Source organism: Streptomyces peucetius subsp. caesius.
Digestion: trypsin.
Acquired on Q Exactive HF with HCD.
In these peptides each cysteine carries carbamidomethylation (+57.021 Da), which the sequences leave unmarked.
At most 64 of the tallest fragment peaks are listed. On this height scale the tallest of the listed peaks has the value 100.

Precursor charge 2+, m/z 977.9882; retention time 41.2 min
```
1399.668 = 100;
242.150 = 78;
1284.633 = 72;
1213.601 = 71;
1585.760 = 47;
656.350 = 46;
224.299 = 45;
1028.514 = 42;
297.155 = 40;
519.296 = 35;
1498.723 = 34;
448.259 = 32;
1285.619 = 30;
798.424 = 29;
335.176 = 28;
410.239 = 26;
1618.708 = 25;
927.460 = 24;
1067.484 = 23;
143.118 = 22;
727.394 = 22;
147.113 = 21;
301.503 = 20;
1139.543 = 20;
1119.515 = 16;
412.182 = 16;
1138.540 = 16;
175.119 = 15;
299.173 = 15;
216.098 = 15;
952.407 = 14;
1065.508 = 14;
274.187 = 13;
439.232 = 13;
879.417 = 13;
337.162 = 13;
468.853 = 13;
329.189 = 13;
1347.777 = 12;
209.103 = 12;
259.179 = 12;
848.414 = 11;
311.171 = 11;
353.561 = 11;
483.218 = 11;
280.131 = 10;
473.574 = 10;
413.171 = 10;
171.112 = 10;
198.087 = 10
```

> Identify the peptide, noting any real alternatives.
AGIQSVDAGQTEAAHALGMK
Confidence in the match: confident, 99%
Other candidates: n/a

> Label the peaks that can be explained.
143.118 (int. GI-CO), 147.113 (y1), 171.112 (int. GI), 198.087 (int. QS-H2O), 209.103 (int. AH), 216.098 (int. QS), 242.150 (b3), 299.173 (int. GIQ), 335.176 (y3), 439.232 (b5-H2O), 448.259 (y4), 519.296 (y5), 656.350 (y6), 727.394 (y7), 798.424 (y8), 848.414 (y17-H2O²⁺), 927.460 (b10), 1028.514 (b11), 1139.543 (b12-H2O), 1213.601 (y12), 1284.633 (y13), 1399.668 (y14), 1498.723 (y15), 1585.760 (y16)

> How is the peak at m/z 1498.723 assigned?
The ion y15 accounts for m/z 1498.723: the last 15 residues (VDAGQTEAAHALGMK), charge 1+.

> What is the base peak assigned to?
Identity of m/z 1399.668: y14 - the last 14 residues (DAGQTEAAHALGMK), charge 1+.

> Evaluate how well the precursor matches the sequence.
Against the calculated m/z of 977.9862, the error is +2.1 ppm.